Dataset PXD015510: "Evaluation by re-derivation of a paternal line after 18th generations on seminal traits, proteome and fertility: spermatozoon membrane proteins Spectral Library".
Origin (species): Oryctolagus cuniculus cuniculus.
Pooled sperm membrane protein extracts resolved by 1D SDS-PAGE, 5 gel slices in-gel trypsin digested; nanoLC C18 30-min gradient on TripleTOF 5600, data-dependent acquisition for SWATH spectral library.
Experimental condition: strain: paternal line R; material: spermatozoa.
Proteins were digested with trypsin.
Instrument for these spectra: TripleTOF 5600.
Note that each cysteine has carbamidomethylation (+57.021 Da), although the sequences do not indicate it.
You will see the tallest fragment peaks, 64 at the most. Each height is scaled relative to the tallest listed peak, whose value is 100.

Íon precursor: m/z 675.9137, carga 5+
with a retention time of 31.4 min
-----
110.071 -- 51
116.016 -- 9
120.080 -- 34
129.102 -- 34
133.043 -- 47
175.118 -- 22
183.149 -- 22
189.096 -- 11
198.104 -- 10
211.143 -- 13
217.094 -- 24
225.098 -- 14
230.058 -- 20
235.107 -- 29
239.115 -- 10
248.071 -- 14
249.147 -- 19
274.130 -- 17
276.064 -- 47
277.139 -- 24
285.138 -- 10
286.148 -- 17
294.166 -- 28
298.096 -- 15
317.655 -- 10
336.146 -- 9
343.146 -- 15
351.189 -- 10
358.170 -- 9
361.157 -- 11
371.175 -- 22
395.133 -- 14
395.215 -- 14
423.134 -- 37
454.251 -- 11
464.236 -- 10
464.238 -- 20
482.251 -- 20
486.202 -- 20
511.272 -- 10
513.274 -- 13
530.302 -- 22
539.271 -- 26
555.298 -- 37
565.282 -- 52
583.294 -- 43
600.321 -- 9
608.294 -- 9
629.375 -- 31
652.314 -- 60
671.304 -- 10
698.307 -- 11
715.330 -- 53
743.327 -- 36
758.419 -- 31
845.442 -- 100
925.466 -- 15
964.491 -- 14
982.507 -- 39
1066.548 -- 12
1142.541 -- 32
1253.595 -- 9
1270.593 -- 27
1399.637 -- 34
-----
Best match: RHTSTCPLCDFCSLKLEQCHSEVNLQR (0.99)
Modifications: only the fixed ones; Chemical formula: C138H223N45O46S4; Error: -1.6 ppm; Cleavages seen: 14 of 26; Source protein: Acrosin-binding protein (ACRBP, G1SKA8); Position in protein: 361-387; Species: Oryctolagus cuniculus; Measured neutral mass: 3374.532 Da
Assignments:
H immonium: 110.071
F immonium: 120.080
C(cam) immonium: 133.043
y1: 175.118
internal PL-CO: 183.149
internal PL: 211.143
internal HS: 225.098
internal CS-H2O: 230.058
internal HT: 239.115
internal CS: 248.071
internal CD: 276.064
b2-NH3: 277.139
y2-NH3: 286.148
b2: 294.166
internal CH: 298.096
internal CPL: 371.175
b3: 395.215
internal CDF: 423.134
a4: 454.251
b4-H2O: 464.236
b4: 482.251
internal PLCD: 486.202
y4-NH3: 513.274
y4: 530.302
a5: 555.298
b5-H2O: 565.282
b5: 583.294
y5: 629.375
a6: 715.330
b6: 743.327
y6: 758.419
y7: 845.442
y8-H2O: 964.491
y8: 982.507
y9: 1142.541
y10: 1270.593
y11: 1399.637